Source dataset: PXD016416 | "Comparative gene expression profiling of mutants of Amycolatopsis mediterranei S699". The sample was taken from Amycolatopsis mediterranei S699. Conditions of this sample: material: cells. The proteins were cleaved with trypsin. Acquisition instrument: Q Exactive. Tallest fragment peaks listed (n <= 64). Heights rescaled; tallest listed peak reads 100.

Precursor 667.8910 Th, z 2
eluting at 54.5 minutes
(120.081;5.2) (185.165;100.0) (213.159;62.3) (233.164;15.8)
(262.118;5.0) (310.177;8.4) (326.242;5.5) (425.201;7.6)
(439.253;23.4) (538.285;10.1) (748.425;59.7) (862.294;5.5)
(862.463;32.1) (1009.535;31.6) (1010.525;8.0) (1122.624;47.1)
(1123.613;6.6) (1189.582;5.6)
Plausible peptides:
- LVLFNPLLDYK - very high
Mods: none; Molecular formula: C66H103N13O16; Monoisotopic mass: 1333.7646 Da; Precursor mass error: +2.2 ppm; Backbone bonds with an ion: 7 of 10; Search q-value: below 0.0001; Organism: Amycolatopsis mediterranei; Observed mass: 1333.767 Da; Residues whose order the peaks leave open: L1-V2, P6-L7, Y10-K11
Labelled peaks: y2 at 310.18; y3 at 425.20; y4 at 538.29; y6 at 748.43; y7 at 862.46; y8 at 1009.54; y9 at 1122.62; b2 at 213.16; b3 at 326.24; a2 at 185.17; internal-FN at 262.12; internal-PLLD at 439.25; F immonium at 120.08